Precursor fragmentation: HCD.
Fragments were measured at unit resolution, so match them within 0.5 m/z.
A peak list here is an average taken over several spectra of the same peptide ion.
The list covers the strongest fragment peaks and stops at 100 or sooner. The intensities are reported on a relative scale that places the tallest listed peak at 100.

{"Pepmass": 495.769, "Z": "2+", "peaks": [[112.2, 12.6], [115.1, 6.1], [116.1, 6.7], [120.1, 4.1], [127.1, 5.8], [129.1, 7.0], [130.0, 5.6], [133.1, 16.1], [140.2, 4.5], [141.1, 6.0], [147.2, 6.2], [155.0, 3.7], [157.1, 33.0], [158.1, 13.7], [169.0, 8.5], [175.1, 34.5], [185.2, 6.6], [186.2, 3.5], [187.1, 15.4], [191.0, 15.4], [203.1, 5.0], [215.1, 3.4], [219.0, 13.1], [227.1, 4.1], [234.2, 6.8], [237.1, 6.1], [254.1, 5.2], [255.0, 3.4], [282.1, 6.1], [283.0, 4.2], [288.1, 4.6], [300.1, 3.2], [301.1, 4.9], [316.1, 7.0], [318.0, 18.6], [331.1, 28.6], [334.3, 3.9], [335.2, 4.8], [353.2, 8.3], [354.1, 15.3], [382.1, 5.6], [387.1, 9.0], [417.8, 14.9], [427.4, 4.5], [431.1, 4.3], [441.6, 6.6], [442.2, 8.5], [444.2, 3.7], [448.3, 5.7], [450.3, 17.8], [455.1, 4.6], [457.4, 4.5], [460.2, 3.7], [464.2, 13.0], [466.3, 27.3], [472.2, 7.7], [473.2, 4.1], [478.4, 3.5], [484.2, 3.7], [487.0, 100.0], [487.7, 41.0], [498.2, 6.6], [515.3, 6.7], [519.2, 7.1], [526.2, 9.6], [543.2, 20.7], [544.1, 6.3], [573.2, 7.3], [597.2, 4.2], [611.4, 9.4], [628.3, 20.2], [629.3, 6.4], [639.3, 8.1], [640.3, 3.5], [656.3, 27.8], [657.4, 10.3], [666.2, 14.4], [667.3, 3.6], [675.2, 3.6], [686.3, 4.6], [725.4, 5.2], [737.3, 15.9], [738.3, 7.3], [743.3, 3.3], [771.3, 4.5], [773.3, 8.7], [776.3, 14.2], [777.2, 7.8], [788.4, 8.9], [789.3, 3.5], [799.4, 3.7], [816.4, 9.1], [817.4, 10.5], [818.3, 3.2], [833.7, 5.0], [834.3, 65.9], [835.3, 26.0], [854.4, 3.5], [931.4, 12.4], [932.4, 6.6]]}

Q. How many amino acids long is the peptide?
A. 8 residues.

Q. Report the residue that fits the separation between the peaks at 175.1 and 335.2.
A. Delta = 160.1; match: cysteine (C) with carbamidomethylation (residue mass 160.0).

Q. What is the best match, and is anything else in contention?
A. RPAFALC(+57.02)R (99%)

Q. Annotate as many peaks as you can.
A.
487.0  precursor-18^2
834.3  y7
487.7  precursor-17^2
175.1  y1
157.1  y1-18
656.3  b6
835.3  y7 M+1
543.2  b5
628.3  a6
318.0  y2-17
737.3  y6
417.8  y7^2
666.2  y5
657.4  b6 M+1
526.2  b5-17
816.4  b7
788.4  a7
639.3  b6-17
472.2  b4
738.3  y6 M+1
519.2  y4
129.1  a1
515.3  a5
544.1  b5 M+1
237.1  b2-17
448.3  y3
254.1  b2
335.2  y2
799.4  b7-17
667.3  y5 M+1
640.3  b6-17 M+1

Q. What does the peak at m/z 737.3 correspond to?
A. m/z 737.3 is labelled y6, which refers to the last 6 residues (AFALCR), charge 1+.

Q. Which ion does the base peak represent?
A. m/z 487.0 is assigned as precursor-18^2, that is, the whole peptide after loss of water.

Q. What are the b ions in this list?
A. b2, b4, b5, b6 and b7.